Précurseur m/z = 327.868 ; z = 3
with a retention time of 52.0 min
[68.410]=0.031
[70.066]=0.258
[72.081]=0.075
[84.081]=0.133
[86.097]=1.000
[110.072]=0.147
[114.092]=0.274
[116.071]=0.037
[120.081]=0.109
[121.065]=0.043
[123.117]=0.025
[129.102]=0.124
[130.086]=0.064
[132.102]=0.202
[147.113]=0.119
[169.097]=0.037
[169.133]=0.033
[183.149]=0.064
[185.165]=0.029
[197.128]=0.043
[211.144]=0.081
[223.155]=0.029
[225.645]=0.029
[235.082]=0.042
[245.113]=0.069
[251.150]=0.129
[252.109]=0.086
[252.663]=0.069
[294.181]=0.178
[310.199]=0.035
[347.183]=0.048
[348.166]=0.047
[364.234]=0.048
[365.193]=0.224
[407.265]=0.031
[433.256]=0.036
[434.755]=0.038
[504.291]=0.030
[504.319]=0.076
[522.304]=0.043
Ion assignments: 147.113: y1 +K; 294.181: y2 +F; 407.265: y3 +I; 504.319: y4 +P; 252.663: y4++; 434.755: y7++ +NHI; 365.193: b3 +LNH; 129.102: y1-H2O; 130.086: y1-NH3; 347.183: b3-H2O; 348.166: b3-NH3; 183.149: internal-IP-CO; 211.144: internal-IP; 223.155: internal-HI-CO; 251.150: internal-HI; 252.109: internal-NH; 70.066: imm. P; 84.081: imm. K-NH3; 86.097: imm. L/I; 110.072: imm. H; 120.081: imm. F
Best candidate: LNHIPIFK 99%
PTMs: none
Molecular formula: C48H76N12O10
Theoretical neutral mass: 980.5807 Da
Cleavages seen: 6 of 7
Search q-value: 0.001
From protein: Phosphoenolpyruvate carboxykinase [GTP] (pck-1, O44906)
Observed mass: 980.582 Da

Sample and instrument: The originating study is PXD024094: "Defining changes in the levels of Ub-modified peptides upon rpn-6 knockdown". Species of origin: Caenorhabditis elegans. Study of how proteasome loss changes ubiquitinated peptides in young adult Caenorhabditis elegans. Day-5 adult worms were fed control vector RNAi or rpn-6 RNAi, and diGly-modified peptides were enriched and quantified label-free. Conditions of this sample: material: whole worms; genotype: wild type; time: day 5 of adulthood; extract: diGly (K-ε-GG) peptide enrichment; treatment: vector RNAi (control). Cleaved with trypsin. Fragmentation: HCD; instrument: Q Exactive HF.